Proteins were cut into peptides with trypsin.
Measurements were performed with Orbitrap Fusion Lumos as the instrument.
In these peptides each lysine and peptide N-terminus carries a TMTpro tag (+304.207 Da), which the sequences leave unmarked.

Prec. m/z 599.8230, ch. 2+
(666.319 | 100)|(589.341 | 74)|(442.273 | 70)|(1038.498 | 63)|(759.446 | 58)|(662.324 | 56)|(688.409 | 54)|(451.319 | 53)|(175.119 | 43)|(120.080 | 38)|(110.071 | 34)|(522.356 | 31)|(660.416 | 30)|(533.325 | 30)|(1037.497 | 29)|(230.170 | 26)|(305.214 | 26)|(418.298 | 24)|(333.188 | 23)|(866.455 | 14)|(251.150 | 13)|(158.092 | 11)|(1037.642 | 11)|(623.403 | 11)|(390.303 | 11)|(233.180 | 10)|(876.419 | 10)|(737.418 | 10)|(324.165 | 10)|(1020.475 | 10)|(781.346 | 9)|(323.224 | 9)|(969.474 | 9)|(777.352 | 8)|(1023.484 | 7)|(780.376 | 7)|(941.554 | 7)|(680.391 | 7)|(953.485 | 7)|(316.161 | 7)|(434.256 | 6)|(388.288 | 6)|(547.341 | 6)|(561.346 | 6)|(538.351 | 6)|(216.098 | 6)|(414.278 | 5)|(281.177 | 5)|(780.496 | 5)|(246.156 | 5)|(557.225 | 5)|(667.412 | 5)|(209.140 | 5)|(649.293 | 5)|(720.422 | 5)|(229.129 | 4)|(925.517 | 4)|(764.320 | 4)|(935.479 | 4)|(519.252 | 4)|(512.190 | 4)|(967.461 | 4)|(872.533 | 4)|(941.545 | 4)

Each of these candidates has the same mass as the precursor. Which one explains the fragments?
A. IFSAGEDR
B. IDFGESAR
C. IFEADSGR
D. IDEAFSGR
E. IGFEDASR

The answer is B. Matching b and y ions: 3 for A, 12 for B, 3 for C, 5 for D and 5 for E.

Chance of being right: 99%
Identified fragments: [(120.080, "immonium F"), (158.092, "y1-NH3+"), (175.119, "y1+"), (229.129, "y2-NH3+"), (246.156, "y2+"), (305.214, "cleaved tag"), (316.161, "y3-NH3+"), (333.188, "y3+"), (390.303, "a1+"), (418.298, "b1+"), (519.252, "y5+"), (533.325, "b2+"), (649.293, "y6-NH3+"), (666.319, "y6+"), (680.391, "b3+"), (737.418, "b4+"), (764.320, "y7-NH3+"), (781.346, "y7+"), (866.455, "b5+"), (935.479, "b6-H2O+"), (953.485, "b6+")]